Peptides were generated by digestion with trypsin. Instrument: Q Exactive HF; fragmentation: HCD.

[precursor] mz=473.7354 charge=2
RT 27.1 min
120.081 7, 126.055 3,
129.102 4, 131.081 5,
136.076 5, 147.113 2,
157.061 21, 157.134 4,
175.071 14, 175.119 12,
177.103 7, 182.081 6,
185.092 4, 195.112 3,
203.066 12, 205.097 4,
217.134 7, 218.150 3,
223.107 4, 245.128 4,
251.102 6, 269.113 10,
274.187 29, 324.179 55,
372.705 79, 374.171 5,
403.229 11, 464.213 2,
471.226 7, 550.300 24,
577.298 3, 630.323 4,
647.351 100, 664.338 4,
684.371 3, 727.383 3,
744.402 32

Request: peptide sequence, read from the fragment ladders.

The precursor is at m/z 473.7354, its charge is 2+, and its neutral mass is 945.456 Da.

The y ions, taken from the C-terminus, build up from water plus a proton (19.018):
y1 175.119: +156.101 = R
y2 274.187: +99.068 = V
y3 403.229: +129.042 = E
y4 550.300: +147.071 = F
y5 647.351: +97.051 = P
y6 744.402: +97.051 = P
From: last y ion; to: whole peptide (MH+); difference: 202.06 = a gap that may be A + M, or C + V, or D + S (this step gives no order)

The steps fix [202.06]PPFEVR, where a mass stands for residues that they leave open.

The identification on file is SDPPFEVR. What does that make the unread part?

SD weighs 202.059, for the gap of 202.06.
Total: 945.456 Da calculated, 945.456 Da from the precursor.

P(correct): 99%
Fragment ions: 120.08 -> F immonium | 175.07 -> a2 | 175.12 -> y1 | 195.11 -> internal PP | 203.07 -> b2 | 217.13 -> internal PF-CO | 245.13 -> internal PF | 274.19 -> y2 | 324.18 -> y5 2+ | 372.71 -> y6 2+ | 374.17 -> internal PFE | 403.23 -> y3 | 471.23 -> internal PPFE | 550.30 -> y4 | 630.32 -> y5-NH3 | 647.35 -> y5 | 727.38 -> y6-NH3 | 744.40 -> y6